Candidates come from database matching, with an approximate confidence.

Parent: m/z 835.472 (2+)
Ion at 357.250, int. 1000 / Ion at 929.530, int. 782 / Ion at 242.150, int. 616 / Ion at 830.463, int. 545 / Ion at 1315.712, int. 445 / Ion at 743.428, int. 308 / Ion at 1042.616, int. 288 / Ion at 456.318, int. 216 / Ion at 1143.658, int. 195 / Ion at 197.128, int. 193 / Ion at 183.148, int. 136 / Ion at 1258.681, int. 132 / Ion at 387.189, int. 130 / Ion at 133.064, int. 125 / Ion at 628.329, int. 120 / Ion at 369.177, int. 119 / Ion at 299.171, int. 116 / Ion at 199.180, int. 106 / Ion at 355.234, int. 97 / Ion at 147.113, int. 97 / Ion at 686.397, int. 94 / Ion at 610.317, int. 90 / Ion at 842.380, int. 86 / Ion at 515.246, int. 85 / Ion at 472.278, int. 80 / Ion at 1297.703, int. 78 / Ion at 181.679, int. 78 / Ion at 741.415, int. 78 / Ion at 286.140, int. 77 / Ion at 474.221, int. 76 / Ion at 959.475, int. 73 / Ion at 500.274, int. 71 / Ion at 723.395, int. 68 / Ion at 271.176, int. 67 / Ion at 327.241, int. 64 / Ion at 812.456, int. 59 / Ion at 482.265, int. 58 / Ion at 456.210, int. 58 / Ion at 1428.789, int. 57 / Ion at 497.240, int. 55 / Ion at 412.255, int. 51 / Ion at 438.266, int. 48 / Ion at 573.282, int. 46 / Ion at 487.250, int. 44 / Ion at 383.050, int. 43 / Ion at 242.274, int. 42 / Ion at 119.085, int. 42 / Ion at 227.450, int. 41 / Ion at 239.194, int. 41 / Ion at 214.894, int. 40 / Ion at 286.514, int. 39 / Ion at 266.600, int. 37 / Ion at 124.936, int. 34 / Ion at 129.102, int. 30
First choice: GAIIGDTIVSGTEVPIK
Assignment confidence: 99%
Modifications: none
Formula: C74H128N18O25
Calculated monoisotopic mass: 1668.9298 Da
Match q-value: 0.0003
Peak annotations:
  129.102 y1-H2O+
  147.113 y1+
  197.128 internal VP
  242.150 b3+
  286.140 internal IGD
  327.241 a4+
  355.234 b4+
  357.250 y3+
  387.189 internal IGDT
  412.255 b5+
  456.318 y4+
  610.317 b7-H2O+
  628.329 b7+
  741.415 b8+
  743.428 y7+
  812.456 y8-H2O+
  830.463 y8+
  929.530 y9+
  1042.616 y10+
  1143.658 y11+
  1258.681 y12+
  1297.703 y13-H2O+
  1315.712 y13+
  1428.789 y14+

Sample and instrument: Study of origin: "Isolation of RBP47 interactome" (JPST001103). Taxon: Arabidopsis thaliana. Experimental condition: material: leaf; extract: anti-GFP immunoprecipitate, on-bead tryptic digest. The enzyme used for digestion was trypsin. Which instrument? LTQ Orbitrap.